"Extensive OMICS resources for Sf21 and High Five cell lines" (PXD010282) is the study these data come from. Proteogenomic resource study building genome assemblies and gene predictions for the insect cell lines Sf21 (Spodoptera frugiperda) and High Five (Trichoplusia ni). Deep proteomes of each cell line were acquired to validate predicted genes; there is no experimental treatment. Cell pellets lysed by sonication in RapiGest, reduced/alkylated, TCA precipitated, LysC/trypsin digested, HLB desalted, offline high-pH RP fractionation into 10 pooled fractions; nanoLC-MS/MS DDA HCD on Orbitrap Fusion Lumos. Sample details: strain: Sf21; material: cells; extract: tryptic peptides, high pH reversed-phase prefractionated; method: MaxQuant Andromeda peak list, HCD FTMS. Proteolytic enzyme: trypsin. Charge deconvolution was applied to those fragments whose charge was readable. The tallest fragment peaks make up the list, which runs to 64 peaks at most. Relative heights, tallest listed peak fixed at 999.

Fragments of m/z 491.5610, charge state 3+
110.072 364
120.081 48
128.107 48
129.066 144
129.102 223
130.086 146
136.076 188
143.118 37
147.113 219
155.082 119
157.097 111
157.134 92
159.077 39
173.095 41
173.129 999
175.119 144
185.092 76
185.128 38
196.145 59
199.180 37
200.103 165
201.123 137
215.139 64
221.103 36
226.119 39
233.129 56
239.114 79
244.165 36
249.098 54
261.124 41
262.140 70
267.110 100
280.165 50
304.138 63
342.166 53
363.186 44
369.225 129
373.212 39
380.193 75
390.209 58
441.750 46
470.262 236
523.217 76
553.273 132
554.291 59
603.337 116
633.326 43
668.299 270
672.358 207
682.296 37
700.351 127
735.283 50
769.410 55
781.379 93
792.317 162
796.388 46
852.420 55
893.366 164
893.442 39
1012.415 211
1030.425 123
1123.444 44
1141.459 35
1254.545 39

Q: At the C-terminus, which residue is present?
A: Lysine, written K.

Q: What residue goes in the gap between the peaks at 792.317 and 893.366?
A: Gap 101.049: threonine (T), residue mass 101.048.

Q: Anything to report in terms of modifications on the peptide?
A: Yes, the peptide is modified: carbamidomethylation on C10.

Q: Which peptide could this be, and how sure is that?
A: SLLEHTGPDC(cam)TDK
Probability: 99%

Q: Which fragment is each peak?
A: 110.072 [imm H]; 129.102 [y1-18]; 130.086 [y1-17]; 147.113 [y1]; 155.082 [internal GP]; 159.077 [internal TG]; 173.095 [y3-18^2]; 173.129 [a2]; 201.123 [b2]; 221.103 [internal HT-18]; 239.114 [internal HT]; 249.098 [internal EH-18]; 262.140 [y2]; 267.110 [internal EH]; 363.186 [y3]; 380.193 [internal LEH]; 523.217 [y4]; 792.317 [y7]; 893.366 [y8]; 1012.415 [y9-18]; 1030.425 [y9]; 1141.459 [y10-18]; 1254.545 [y11-18]

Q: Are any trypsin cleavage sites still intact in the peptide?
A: Zero missed sites.

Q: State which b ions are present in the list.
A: b2.